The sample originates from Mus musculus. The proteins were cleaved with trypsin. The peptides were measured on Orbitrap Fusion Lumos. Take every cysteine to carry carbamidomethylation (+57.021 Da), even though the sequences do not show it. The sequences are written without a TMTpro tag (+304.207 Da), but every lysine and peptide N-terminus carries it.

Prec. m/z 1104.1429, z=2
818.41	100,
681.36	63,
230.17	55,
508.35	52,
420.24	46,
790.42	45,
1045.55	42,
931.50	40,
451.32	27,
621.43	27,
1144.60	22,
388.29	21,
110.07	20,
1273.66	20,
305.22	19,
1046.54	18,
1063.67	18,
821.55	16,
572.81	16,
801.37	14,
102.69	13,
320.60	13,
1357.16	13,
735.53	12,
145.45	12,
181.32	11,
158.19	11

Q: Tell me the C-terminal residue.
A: K, lysine.

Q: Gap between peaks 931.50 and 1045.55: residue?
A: The separation is 114.05, consistent with asparagine (N) at residue mass 114.04.

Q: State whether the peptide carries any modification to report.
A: No modifications to list.

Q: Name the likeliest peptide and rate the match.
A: DFNHINVELSLLGK
P(correct): 99%
Alternative assignments: none close

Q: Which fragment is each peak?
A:
immonium H 110.07
tag ion 305.22
b(1) 420.24
y(1) 451.32
y(2) 508.35
b(7)++ 572.81
y(3) 621.43
b(3) 681.36
a(4) 790.42
b(4) 818.41
y(5) 821.55
b(5) 931.50
b(6) 1045.55
y(7) 1063.67
b(8) 1273.66

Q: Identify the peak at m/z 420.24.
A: m/z 420.24 is assigned as b(1), that is, the first residue (D), charge 1+.